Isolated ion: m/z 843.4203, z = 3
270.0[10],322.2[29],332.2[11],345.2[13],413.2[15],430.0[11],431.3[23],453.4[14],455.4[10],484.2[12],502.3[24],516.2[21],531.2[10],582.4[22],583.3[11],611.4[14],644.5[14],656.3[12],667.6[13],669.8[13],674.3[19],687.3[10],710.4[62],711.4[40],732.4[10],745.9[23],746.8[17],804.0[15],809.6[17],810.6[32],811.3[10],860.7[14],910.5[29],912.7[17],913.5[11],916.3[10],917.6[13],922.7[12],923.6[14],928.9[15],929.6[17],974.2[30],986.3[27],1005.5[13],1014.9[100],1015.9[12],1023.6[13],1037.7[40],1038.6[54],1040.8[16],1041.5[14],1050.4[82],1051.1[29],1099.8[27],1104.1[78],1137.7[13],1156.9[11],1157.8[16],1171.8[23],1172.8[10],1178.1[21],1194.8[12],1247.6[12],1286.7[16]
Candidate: TNDVAGDGTTTATVLAQAMVHEGLR
Conf.: 99%
Not ruled out: none
Modified residues: none; Chemical formula: C104H174N32O39S; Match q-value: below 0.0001
Ions assigned: 1014.9 = y20^2, 1050.4 = y21^2, 710.4 = y6, 1099.8 = y22^2, 986.3 = y19^2, 912.7 = y8, 928.9 = y18^2, 413.2 = b4-NH3, 611.4 = y5, 1023.6 = y9-NH3, 345.2 = y3, 656.3 = b7-NH3, 484.2 = b5-NH3, 430.0 = b4

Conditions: This one is from Cutibacterium granulosum DSM 20700. Proteins were digested with trypsin. Tandem mass spectra were obtained on Orbitrap Fusion Lumos by means of CID fragmentation. Fragment masses are of low resolution, good to about 0.5 m/z.